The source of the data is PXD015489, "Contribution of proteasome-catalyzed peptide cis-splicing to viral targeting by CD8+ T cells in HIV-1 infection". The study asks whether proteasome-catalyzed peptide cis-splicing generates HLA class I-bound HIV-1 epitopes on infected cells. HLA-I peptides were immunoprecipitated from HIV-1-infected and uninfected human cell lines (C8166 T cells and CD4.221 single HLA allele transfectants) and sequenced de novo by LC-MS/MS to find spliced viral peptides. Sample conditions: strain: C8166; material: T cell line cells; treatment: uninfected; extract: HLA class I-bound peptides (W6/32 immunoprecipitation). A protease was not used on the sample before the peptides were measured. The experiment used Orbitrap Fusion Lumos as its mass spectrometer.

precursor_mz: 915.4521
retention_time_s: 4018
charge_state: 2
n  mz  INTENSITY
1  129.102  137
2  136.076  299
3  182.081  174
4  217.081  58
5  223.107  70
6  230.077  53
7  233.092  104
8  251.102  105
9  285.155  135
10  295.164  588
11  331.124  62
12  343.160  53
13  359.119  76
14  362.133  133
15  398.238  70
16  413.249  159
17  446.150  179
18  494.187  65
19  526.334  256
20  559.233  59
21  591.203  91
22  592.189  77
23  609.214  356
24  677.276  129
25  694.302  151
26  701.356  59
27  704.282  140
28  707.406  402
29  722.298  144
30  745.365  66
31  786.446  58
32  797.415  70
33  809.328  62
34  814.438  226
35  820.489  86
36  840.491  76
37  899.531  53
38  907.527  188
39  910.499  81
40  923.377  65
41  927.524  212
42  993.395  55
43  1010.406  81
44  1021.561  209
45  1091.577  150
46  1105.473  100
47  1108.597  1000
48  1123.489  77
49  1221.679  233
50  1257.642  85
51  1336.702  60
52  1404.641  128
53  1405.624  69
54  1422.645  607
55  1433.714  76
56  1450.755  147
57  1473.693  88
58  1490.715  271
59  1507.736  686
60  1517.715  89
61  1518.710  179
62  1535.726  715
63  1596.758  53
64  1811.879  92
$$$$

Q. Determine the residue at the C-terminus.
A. Y, that is, tyrosine.

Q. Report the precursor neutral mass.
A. Take the m/z, subtract 1.00728, multiply what remains by 2, and you get 1828.890 Da.

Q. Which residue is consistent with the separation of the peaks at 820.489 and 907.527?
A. The distance between the peaks is 87.038, which fits the residue mass of serine (S), 87.032.

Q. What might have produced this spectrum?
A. YSENDISNSIKNGILY
Posterior probability: 99%

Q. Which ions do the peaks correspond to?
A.
| m/z | ion |
|---|---|
| 182.081 | y1 |
| 295.164 | y2 |
| 707.406 | y6 |
| 820.489 | y7 |
| 907.527 | y8 |
| 1021.561 | y9 |
| 1108.597 | y10 |
| 1221.679 | y11 |
| 1336.702 | y12 |
| 1450.755 | y13 |
| 251.102 | b2 |
| 494.187 | b4 |
| 609.214 | b5 |
| 722.298 | b6 |
| 809.328 | b7 |
| 923.377 | b8 |
| 1010.406 | b9 |
| 1123.489 | b10 |
| 1422.645 | b13 |
| 1535.726 | b14 |
| 1091.577 | y10-NH3 |
| 1433.714 | y13-NH3 |
| 233.092 | b2-H2O |
| 362.133 | b3-H2O |
| 591.203 | b5-H2O |
| 592.189 | b5-NH3 |
| 704.282 | b6-H2O |
| 1105.473 | b10-H2O |
| 1404.641 | b13-H2O |
| 1405.624 | b13-NH3 |
| 1517.715 | b14-H2O |
| 1518.710 | b14-NH3 |
| 223.107 | a2 |
| 694.302 | a6 |
| 1507.736 | a14 |
| 217.081 | int SE |
| 230.077 | int ND |
| 285.155 | int NGI |
| 331.124 | int SEN |
| 343.160 | int NDI |
| 359.119 | int END |
| 398.238 | int NGIL |
| 413.249 | int IKNG |
| 446.150 | int SEND |
| 136.076 | immonium Y |

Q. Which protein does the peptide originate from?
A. 1-phosphatidylinositol 4,5-bisphosphate phosphodiesterase gamma-1 (PLCG1, P19174), residues 481 to 496.

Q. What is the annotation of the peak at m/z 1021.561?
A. Assignment for m/z 1021.561: y9, i.e. the last 9 residues (NSIKNGILY), charge 1+.

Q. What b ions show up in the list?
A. b2, b4, b5, b6, b7, b8, b9, b10, b13 and b14.

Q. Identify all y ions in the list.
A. y1, y2, y6, y7, y8, y9, y10, y11, y12 and y13.